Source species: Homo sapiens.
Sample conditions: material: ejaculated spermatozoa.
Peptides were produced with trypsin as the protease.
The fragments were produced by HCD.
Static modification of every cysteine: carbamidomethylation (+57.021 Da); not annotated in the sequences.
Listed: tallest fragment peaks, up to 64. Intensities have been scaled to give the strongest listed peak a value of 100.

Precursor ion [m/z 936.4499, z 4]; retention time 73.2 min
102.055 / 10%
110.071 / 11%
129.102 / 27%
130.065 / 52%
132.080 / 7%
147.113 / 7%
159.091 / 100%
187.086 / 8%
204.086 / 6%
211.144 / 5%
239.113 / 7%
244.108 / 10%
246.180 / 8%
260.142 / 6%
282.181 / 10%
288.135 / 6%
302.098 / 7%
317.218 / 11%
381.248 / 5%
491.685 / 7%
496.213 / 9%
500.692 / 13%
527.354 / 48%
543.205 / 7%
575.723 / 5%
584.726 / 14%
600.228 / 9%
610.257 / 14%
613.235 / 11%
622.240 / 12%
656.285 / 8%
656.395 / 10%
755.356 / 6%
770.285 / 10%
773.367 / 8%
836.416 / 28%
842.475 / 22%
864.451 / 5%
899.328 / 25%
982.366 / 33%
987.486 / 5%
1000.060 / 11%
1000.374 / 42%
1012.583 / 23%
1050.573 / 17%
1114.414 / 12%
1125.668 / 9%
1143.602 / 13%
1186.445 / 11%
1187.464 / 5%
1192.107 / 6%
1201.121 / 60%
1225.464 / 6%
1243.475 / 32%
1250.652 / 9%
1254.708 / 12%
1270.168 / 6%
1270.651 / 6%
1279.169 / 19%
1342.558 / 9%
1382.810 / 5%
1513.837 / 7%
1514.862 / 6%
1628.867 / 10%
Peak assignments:
147.11  y(1)
246.18  y(2)
317.22  y(3)
527.35  y(5)
656.40  y(6)
842.48  y(7)
1012.58  y(9)
1125.67  y(10)
1254.71  y(11)
1382.81  y(12)
1513.84  y(13)
1628.87  y(14)
1000.06  y(18)^2+
1050.57  y(19)^2+
1143.60  y(21)^2+
1201.12  y(22)^2+
1250.65  y(23)^2+
1279.17  y(24)^2+
239.11  b(2)
496.21  b(4)
610.26  b(5)
770.29  b(6)
899.33  b(7)
1000.37  b(8)
500.69  b(8)^2+
1186.45  b(9)
1243.48  b(10)
622.24  b(10)^2+
1342.56  b(11)
129.10  y(1)-H2O
1192.11  y(22)-H2O^2+
1270.17  y(24)-H2O^2+
1270.65  y(24)-NH3^2+
982.37  b(8)-H2O
491.69  b(8)-H2O^2+
584.73  b(9)-H2O^2+
1225.46  b(10)-H2O
613.24  b(10)-H2O^2+
211.14  int. PL
244.11  int. WG
260.14  int. MK
282.18  int. PLA
288.14  int. TW
302.10  int. N(deam)GE
381.25  int. PLAV
102.06  immonium E
110.07  immonium H
159.09  immonium W
Sequences that fit:
1. HTQENCETWGVN(deam)GETGTLVDMKELGIWEPLAVK (0.99)
PTMs: deamidation on N12; Mass error: +1.3 ppm; Share of listed intensity explained: 81%; Backbone bonds with an ion: 24 of 32; Protein: T-complex protein 1 subunit gamma (CCT3, P49368); Residues: 470-502